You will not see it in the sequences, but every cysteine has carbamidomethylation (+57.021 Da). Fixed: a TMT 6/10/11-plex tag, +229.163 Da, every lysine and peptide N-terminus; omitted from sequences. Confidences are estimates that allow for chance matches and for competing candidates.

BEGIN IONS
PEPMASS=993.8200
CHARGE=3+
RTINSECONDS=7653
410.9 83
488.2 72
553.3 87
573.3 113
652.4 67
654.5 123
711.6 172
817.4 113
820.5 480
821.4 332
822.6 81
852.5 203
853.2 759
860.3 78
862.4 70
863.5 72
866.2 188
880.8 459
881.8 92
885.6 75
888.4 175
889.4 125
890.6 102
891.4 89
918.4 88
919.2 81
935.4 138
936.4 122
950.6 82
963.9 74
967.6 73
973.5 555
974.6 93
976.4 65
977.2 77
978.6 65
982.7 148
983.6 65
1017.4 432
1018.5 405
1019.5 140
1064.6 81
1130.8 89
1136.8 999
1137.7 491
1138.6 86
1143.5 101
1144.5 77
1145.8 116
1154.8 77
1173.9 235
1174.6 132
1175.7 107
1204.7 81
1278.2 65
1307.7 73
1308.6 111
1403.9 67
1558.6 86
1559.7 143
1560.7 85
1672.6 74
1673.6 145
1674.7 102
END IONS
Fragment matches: y7^2+ (410.9), y4 (553.3), b4 (573.3), y5 (652.4), y11^2+ (654.5), y12^2+ (711.6), b6 (817.4), y7 (820.5), b15^2+ (885.6), b7 (888.4), b7 M+1 (889.4), y8-NH3 (918.4), y8 (935.4), b8 (1017.4), y11 (1307.7), b13 (1558.6)
Proposed peptide: DGGNPFAEPSELDNPFQDPAVIQHR
Match probability: 90%
Mods: only the fixed ones | Molecular formula: C128[13C]4H196N35[15N]O43 | Error: +0.7 ppm | Explained intensity: 23% | Organism: Homo sapiens

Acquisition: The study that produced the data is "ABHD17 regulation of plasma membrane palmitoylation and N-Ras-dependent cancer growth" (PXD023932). The sample material stems from Homo sapiens. Sample details: strain: OCI-AML3; material: cells. Proteolysis was carried out with trypsin. The fragments were produced by CID. Expect fragment mass errors of up to 0.5 m/z.